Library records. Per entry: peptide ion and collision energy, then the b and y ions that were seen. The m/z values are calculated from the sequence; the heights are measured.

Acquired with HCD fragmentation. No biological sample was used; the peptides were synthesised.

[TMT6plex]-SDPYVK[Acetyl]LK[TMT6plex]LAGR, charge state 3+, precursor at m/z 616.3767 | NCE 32
175.12 (5) "y1+"
303.18 (2) "y3+"
317.20 (2) "b1+"
416.26 (2) "y4+"
432.23 (59) "b2+"
443.81 (2) "y6++"
481.26 (2) "b6++"
528.86 (1) "y7++"
529.28 (2) "b3+"
578.39 (2) "y8++"
659.92 (2) "y9++"
692.35 (4) "b4+"
708.45 (100) "y10++"
716.43 (7) "b8++"
765.96 (3) "y11++"
772.98 (3) "b9++"
791.41 (4) "b5+"
837.01 (5) "b11++"
886.60 (2) "y6+"
961.52 (2) "b6+"
1056.71 (2) "y7+"

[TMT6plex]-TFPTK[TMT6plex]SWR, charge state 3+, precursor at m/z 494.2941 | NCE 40
175.12 (100) "y1+"
331.22 (64) "b1+"
361.20 (10) "y2+"
403.25 (3) "y4++"
448.23 (11) "y3+"
453.77 (3) "y5++"
478.29 (80) "b2+"
502.30 (39) "y6++"
517.33 (38) "b5++"
560.84 (35) "b6++"
575.34 (4) "b3+"
575.83 (29) "y7++"
653.88 (20) "b7++"
676.39 (10) "b4+"
805.49 (4) "y4+"
906.54 (6) "y5+"
1003.59 (30) "y6+"

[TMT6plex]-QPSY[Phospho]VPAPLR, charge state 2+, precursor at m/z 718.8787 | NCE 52
175.12 (100) "y1+"
288.20 (6) "y2+"
358.23 (90) "b1+"
385.26 (35) "y3+"
455.28 (6) "b2+"
456.29 (7) "y4+"
542.31 (23) "b3+"
553.35 (24) "y5+"
652.41 (4) "y6+"
785.34 (12) "b4+"
884.41 (4) "b5+"
1079.53 (2) "y9+"

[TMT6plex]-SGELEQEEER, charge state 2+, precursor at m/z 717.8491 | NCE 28
175.12 (67) "y1+"
304.16 (100) "y2+"
317.20 (21) "b1+"
374.22 (5) "b2+"
433.20 (33) "y3+"
503.27 (31) "b3+"
562.25 (7) "y4+"
616.35 (20) "b4+"
690.31 (34) "y5+"
745.39 (51) "b5+"
819.35 (9) "y6+"
873.45 (21) "b6+"
932.43 (21) "y7+"
1002.49 (28) "b7+"
1118.50 (13) "y9+"
1131.54 (52) "b8+"
1260.58 (33) "b9+"